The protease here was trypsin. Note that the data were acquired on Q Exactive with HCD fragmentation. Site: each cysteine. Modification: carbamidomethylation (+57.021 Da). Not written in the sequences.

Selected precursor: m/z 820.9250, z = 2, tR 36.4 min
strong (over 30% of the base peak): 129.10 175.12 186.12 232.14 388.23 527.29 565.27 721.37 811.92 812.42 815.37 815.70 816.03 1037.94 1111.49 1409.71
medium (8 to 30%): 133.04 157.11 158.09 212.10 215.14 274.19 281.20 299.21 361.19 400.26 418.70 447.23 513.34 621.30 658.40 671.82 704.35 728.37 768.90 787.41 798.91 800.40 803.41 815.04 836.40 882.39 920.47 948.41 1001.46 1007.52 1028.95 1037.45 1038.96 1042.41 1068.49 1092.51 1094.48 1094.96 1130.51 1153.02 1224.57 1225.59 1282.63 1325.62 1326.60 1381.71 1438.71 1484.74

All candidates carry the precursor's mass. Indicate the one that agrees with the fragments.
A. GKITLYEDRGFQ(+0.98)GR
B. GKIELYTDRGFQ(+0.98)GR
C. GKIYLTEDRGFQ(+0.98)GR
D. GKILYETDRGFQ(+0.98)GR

The answer is A.

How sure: near certain
Annotated peaks: 232.14 -> y2, 175.12 -> y1, 812.42 -> p-NH3(2+), 186.12 -> b2, 811.92 -> p-H2O(2+), 721.37 -> y6, 565.27 -> y5, 1409.71 -> b12, 1111.49 -> y9-NH3, 1325.62 -> y11-NH3, 299.21 -> b3, 920.47 -> b8, 281.20 -> b3-H2O, 704.35 -> y6-NH3, 400.26 -> b4, 513.34 -> b5, 1224.57 -> y10-NH3, 157.11 -> y1-H2O, 836.40 -> y7, 1438.71 -> y12-NH3, 948.41 -> y8-NH3, 621.30 -> y10(2+), 728.37 -> y12(2+), 158.09 -> y1-NH3, 1381.71 -> a12, 418.70 -> y7(2+), 361.19 -> y3, 671.82 -> y11(2+), 658.40 -> b6-H2O, 215.14 -> int. IT